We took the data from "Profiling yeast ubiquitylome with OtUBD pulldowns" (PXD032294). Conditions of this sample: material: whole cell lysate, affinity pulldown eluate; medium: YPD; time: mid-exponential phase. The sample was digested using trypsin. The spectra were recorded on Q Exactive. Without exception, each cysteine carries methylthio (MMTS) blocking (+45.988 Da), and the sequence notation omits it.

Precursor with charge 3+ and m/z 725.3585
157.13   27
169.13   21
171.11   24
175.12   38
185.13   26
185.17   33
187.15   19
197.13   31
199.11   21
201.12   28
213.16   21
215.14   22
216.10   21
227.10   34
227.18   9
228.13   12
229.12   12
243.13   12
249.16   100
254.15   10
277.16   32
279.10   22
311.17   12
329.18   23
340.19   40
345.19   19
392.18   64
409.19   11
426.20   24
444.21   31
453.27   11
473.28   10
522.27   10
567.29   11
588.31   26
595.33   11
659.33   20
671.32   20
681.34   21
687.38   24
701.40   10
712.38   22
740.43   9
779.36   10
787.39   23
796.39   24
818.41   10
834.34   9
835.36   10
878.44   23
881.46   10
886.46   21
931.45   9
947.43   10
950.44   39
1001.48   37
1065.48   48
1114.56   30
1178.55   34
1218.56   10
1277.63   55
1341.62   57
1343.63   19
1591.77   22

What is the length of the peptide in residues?
It has 17 residues.

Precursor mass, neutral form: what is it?
The expression (m/z − 1.00728) × 3 evaluates to 2173.054 Da.

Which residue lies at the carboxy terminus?
R, arginine.

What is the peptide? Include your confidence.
{"IYDLNTIYIDYQHLSM[+15.9949]R": "99%"}

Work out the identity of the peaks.
- y1, 175.12
- a2, 249.16
- b2, 277.16
- LNT-H2O internal, 311.17
- LNT internal, 329.18
- y3-CH4SO, 345.19
- b3, 392.18
- y3, 409.19
- DLNT internal, 444.21
- y4, 522.27
- y5-CH4SO, 595.33
- y5, 659.33
- y10++, 671.32
- y6, 787.39
- y7-CH4SO, 886.46
- y7, 950.44
- y8-CH4SO, 1001.48
- y8, 1065.48
- y9-CH4SO, 1114.56
- y9, 1178.55
- y10-CH4SO, 1277.63
- y10, 1341.62

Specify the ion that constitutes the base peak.
What appears at m/z 249.16 is a2, namely the first 2 residues (IY), charge 1+, minus CO.